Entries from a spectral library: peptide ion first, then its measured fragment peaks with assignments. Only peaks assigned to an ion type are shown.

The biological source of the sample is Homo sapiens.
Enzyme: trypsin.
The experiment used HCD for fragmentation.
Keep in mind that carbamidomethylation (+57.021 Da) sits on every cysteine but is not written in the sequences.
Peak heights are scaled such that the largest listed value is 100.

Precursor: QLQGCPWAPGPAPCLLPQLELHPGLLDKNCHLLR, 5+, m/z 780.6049
101.071/12 = a1|110.071/23 = imm(H)|159.091/16 = imm(W)|175.118/9 = y1|214.154/16 = a2|226.118/21 = int(APG)|242.149/11 = b2|252.133/19 = int(PGP)
323.170/73 = int(APGP)|339.202/8 = int(LPQ)|353.180/13 = b3-17|355.176/14 = int(PWA)|371.173/47 = int(PCL)|410.200/7 = b4-17|427.231/13 = b4|468.242/8 = int(PQLE)
470.758/9 = y7(2+)|484.257/33 = int(PCLL)|569.250/11 = b5-18|570.236/13 = b5-17|580.255/9 = int(PGPAPC)|587.258/29 = b5|684.311/9 = b6|718.391/94 = y12(2+)
786.919/10 = y13(2+)|787.420/12 = y13(2+) M+1|843.465/10 = y14(2+)|853.356/8 = b7-17|870.390/15 = b7|879.474/45 = y22(3+)|879.808/79 = y22(3+) M+1|907.988/10 = y15(2+)
923.411/13 = b8-18|924.398/24 = b8-17|935.504/9 = y24(3+)|940.510/12 = y7|941.421/58 = b8|964.524/12 = y16(2+)|986.870/38 = y26(3+)|987.197/81 = y26(3+) M+1
1010.548/11 = y27(3+)|1077.084/100 = y18(2+)|1095.501/7 = b10|1133.624/13 = y19(2+)|1318.718/15 = y22(2+)|1435.786/28 = y12
Certainty: 0.99

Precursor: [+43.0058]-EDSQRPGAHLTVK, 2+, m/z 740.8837
246.180/28 = y2|347.226/39 = y3|460.312/8 = y4|511.227/50 = b9(2+)|567.763/35 = b10(2+)|597.342/34 = y11(2+)|609.284/100 = b11-18(2+)|618.290/56 = b11(2+)
654.847/25 = y12(2+)|658.824/46 = b12-18(2+)|667.817/26 = b12(2+)|731.876/54 = precursor-18(2+)|732.368/84 = precursor-17(2+)|822.479/15 = y8|884.371/27 = b8|1021.440/29 = b9
1106.526/13 = a10|1134.524/24 = b10
Certainty: 0.99

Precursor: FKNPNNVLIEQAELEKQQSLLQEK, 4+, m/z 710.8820
101.071/24 = imm(Q)|102.055/20 = imm(E)|120.081/83 = imm(F)|129.102/100 = y1-18|147.112/15 = y1|199.180/30 = int(LI-28)|201.087/16 = int(AE)|215.138/19 = int(IE-28)
227.175/17 = int(LI)|240.097/28 = int(EQ-18)|243.133/24 = int(IE)|258.108/19 = int(EQ)|258.144/20 = y2-18|276.170/19 = b2|326.145/17 = int(NPN)|349.665/16 = b6-17(2+)
358.177/24 = b6(2+)|371.190/17 = int(IEQ)|386.203/22 = y3-18|387.186/17 = y3-17|390.213/17 = b3|399.199/34 = b7-17(2+)|404.212/25 = y3|407.713/31 = b7(2+)
425.210/20 = int(PNNV)|455.739/17 = b8-17(2+)|464.255/17 = b8(2+)|517.298/35 = y4|551.316/16 = y9(2+)|630.380/16 = y5|672.382/32 = y11(2+)|698.318/21 = b6-17
717.418/40 = y6|728.393/16 = y12-17(2+)|736.898/48 = y12(2+)|737.406/49 = y12(2+) M+1|772.421/93 = y13(2+)|797.400/20 = b7-17|814.417/66 = b7|827.444/25 = y14-18(2+)
827.935/55 = y14-17(2+)|836.451/43 = y14(2+)|845.479/23 = y7|891.961/24 = y15-18(2+)|892.460/39 = y15-17(2+)|900.967/99 = y15(2+)|910.477/17 = b8-17|927.502/64 = b8
956.503/19 = y8-17|957.509/96 = y16(2+)|973.532/29 = y8|1014.054/65 = y17(2+)|1101.622/28 = y9|1230.667/16 = y10
Certainty: 0.99

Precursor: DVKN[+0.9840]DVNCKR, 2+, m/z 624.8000
175.118/74 = y1|187.107/100 = a2|215.102/8 = b2|228.170/6 = int(VK)|244.129/5 = int(KN[+0.9840])|343.197/5 = b3|359.157/6 = int(KN[+0.9840]D)|446.220/4 = y3-17
458.224/21 = b4|463.247/7 = y3|508.753/5 = y8-18(2+)|509.241/19 = y8-17(2+)|517.755/76 = y8(2+)|567.286/22 = y9(2+)|573.251/5 = b5|577.289/35 = y4
676.351/46 = y5|791.378/58 = y6|889.366/7 = y7-17|906.408/91 = y7|1034.500/16 = y8
Certainty: 0.99

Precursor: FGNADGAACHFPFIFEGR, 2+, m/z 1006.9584
158.092/1 = y1-17|175.119/8 = y1|205.097/3 = b2|232.140/21 = y2|244.092/3 = int(ADG)|319.140/10 = b3|358.137/2 = int(GNAD)|361.182/13 = y3
369.137/3 = int(ACH)|390.176/4 = b4|505.204/4 = b5|508.252/30 = y4|545.204/2 = b6-17|616.241/4 = b7-17|621.335/11 = y5|687.271/2 = b8-17
754.858/28 = y13(2+)|768.397/4 = y6|812.374/4 = y14(2+)|847.887/3 = y15(2+)|865.457/100 = y7|933.422/2 = y17(2+)|973.396/3 = a10|974.402/3 = a10 M+1
997.947/9 = precursor-18(2+)|1001.393/17 = b10|1012.524/35 = y8|1148.458/27 = b11|1149.580/16 = y9|1309.608/21 = y10|1380.639/20 = y11|1508.695/11 = y13
1623.733/9 = y14
Certainty: 0.99